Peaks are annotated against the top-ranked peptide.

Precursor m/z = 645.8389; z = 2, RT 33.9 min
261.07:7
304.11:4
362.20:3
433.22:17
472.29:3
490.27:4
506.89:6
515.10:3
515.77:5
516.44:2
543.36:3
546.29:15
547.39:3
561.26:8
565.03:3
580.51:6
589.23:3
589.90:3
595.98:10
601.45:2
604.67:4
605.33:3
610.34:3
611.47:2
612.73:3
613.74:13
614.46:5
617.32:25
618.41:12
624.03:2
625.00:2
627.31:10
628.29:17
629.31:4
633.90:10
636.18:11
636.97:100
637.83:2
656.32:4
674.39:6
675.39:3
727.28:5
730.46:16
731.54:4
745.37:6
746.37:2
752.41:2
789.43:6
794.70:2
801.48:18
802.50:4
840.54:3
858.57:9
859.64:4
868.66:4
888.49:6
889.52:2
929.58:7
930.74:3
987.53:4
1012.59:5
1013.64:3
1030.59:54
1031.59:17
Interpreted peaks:
304.11 y(2) +ER
433.22 y(3) +E
546.29 y(4) +I
617.32 y(5) +A
730.46 y(6) +L
801.48 y(7) +A
929.58 y(8) +Q
1030.59 y(9) +T
261.07 b(2) +IM[+15.9949]
362.20 b(3) +T
490.27 b(4) +Q
561.26 b(5) +A
674.39 b(6) +L
745.37 b(7) +A
858.57 b(8) +I
987.53 b(9) +E
1012.59 y(9)-H2O
472.29 b(4)-H2O
543.36 b(5)-H2O
656.32 b(6)-H2O
840.54 b(8)-H2O
636.97 precursor-H2O++
547.39 y(4) isotope
618.41 y(5) isotope
675.39 b(6) isotope
731.54 y(6) isotope
746.37 b(7) isotope
802.50 y(7) isotope
859.64 b(8) isotope
930.74 y(8) isotope
1031.59 y(9) isotope
Call: IM[+15.9949]TQALAIEER - 0.99
Modified residues: oxidation on M2
Calculated monoisotopic mass: 1289.6649 Da
Precursor mass error: -1.3 ppm
Intensity explained: 69%
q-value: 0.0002
Neutral mass: 1289.663 Da
Order not shown by the fragments: I1-M2, E10-R11

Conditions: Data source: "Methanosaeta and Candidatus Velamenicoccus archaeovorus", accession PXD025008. Sample conditions: run type: fraction series; organism: Methanosaeta and Candidatus Velamenicoccus archaeovorus (enrichment culture); material: cells; medium: methanogenic medium with limonene as carbon source; extract: 10 000 S pellet (10kS cells); fraction: gel slice 01. Proteins were digested with trypsin. MS instrument: LTQ Orbitrap Velos | fragmentation: CID. Fragment tolerance: 0.5 m/z.